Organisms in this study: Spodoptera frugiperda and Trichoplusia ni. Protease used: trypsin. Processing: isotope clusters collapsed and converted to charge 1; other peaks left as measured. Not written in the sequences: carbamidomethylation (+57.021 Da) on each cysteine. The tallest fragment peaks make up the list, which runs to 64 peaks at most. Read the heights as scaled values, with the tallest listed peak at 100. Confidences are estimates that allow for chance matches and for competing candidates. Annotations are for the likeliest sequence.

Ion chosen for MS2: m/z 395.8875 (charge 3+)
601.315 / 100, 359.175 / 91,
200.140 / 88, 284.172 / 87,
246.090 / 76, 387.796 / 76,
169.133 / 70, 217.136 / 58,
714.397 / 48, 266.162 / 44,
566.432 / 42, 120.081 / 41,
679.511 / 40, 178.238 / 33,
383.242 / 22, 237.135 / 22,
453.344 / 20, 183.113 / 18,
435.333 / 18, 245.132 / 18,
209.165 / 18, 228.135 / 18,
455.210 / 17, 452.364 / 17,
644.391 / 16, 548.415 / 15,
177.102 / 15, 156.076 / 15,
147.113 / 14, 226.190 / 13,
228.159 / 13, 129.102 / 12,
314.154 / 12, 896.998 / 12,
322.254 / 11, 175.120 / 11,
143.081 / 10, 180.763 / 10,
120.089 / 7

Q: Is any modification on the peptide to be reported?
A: No, there is none to report.

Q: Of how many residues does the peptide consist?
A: A total of 10 residues.

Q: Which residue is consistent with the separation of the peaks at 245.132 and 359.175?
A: Gap of 114.043 observed, consistent with residue mass 114.043 for asparagine (N).

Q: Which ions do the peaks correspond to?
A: {"147.113": "y1 +K", "284.172": "y2 +H", "383.242": "y3 +V", "601.315": "y5 +SM", "714.397": "y6 +L", "245.132": "b2 +IM", "359.175": "b3 +N", "129.102": "y1-H2O", "266.162": "y2-H2O", "217.136": "a2", "455.210": "SMVH internal"}

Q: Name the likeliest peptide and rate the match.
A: IMNILSMVHK - very high

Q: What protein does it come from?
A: YLP motif-containing protein 1 (LOC113495584, A0A7E5VPE4, Trichoplusia ni), residues 414 to 423.

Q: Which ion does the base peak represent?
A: The signal at m/z 601.315 corresponds to y5, namely the last 5 residues (SMVHK), charge 1+.